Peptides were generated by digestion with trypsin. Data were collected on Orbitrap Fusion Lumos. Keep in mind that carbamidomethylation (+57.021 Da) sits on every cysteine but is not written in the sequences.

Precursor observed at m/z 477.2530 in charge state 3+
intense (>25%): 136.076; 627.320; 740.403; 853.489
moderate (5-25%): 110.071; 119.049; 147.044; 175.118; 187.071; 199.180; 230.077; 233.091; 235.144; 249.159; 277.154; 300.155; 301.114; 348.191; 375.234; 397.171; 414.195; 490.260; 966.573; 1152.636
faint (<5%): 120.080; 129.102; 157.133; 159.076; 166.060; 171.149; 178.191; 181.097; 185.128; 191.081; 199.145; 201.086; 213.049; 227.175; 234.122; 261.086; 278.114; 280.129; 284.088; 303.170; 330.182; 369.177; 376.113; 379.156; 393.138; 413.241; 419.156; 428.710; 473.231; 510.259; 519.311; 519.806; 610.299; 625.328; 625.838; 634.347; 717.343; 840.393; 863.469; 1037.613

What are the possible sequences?
YNDALLIHDTVR
ID confidence: confident, 99%

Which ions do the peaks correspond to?
| m/z | ion |
|---|---|
| 175.118 | y1 |
| 375.234 | y3 |
| 490.260 | y4 |
| 627.320 | y5 |
| 740.403 | y6 |
| 853.489 | y7 |
| 966.573 | y8 |
| 1037.613 | y9 |
| 519.311 | y9²⁺ |
| 1152.636 | y10 |
| 278.114 | b2 |
| 393.138 | b3 |
| 473.231 | y4-NH3 |
| 610.299 | y5-NH3 |
| 625.328 | y11-NH3²⁺ |
| 261.086 | b2-NH3 |
| 376.113 | b3-NH3 |
| 157.133 | AL-CO internal |
| 159.076 | DA-CO internal |
| 185.128 | AL internal |
| 187.071 | DA internal |
| 199.180 | LL-CO internal |
| 227.175 | LL internal |
| 230.077 | ND internal |
| 300.155 | DAL internal |
| 301.114 | NDA internal |
| 413.241 | DALL internal |
| 414.195 | NDAL internal |
| 110.071 | H immonium |
| 136.076 | Y immonium |

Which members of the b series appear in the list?
b2 and b3.

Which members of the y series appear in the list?
y1, y3, y4, y5, y6, y7, y8, y9 and y10.